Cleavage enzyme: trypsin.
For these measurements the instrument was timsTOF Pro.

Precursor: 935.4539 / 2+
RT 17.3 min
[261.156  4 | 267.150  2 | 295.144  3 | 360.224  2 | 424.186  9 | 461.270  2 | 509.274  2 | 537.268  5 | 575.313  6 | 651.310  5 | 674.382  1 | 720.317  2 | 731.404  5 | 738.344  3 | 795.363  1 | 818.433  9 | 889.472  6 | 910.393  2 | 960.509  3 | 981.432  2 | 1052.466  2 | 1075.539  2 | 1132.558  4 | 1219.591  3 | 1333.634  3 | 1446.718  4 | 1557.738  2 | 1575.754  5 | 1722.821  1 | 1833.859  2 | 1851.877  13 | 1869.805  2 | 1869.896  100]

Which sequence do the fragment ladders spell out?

Precursor m/z 935.4539 at 2+ works out to 1868.893 Da neutral mass.

y ions: C-terminus first, starting mass water plus a proton (19.018):
y? 261.156: +242.138 = a gap that could be E + L/I, or K + N
y? 360.224: +99.068 = V
y? 461.270: +101.046 = T
y? 575.313: +114.043 = N
y? 674.382: +99.069 = V
y? 731.404: +57.022 = G
y? 818.433: +87.029 = S
y? 889.472: +71.039 = A
y? 960.509: +71.037 = A
y? 1075.539: +115.030 = D
y? 1132.558: +57.019 = G
y? 1219.591: +87.033 = S
y? 1333.634: +114.043 = N
y? 1446.718: +113.084 = L/I
y? 1575.754: +129.036 = E
y? 1722.821: +147.067 = F
The gap from the last y ion to the whole peptide (MH+) is 147.08, which corresponds to F

b ladder as read from the N-terminus, with a proton (1.007) as the base:
b2 295.144: +294.137 = tentatively F + F
b3 424.186: +129.042 = E
b4 537.268: +113.082 = L/I
b5 651.310: +114.042 = N
b6 738.344: +87.034 = S
b7 795.363: +57.019 = G
b8 910.393: +115.030 = D
b9 981.432: +71.039 = A
b10 1052.466: +71.034 = A

So far the sequence reads FFELNSGDAASGVNTV(242.138 Da), with masses in place of the unread parts. L = Leu or Ile.

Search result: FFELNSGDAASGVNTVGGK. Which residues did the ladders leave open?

242.138 Da is GGK, whose residues add up to 242.138.
The peptide's calculated mass is 1868.890 Da.

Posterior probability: 99%
Marked peaks: 261.156: y3 | 360.224: y4 | 461.270: y5 | 575.313: y6 | 674.382: y7 | 731.404: y8 | 818.433: y9 | 889.472: y10 | 960.509: y11 | 1075.539: y12 | 1132.558: y13 | 1219.591: y14 | 1333.634: y15 | 1446.718: y16 | 1575.754: y17 | 1722.821: y18 | 295.144: b2 | 424.186: b3 | 537.268: b4 | 651.310: b5 | 738.344: b6 | 795.363: b7 | 910.393: b8 | 981.432: b9 | 1052.466: b10 | 1557.738: y17-H2O | 267.150: a2 | 509.274: a4 | 1869.896: precursor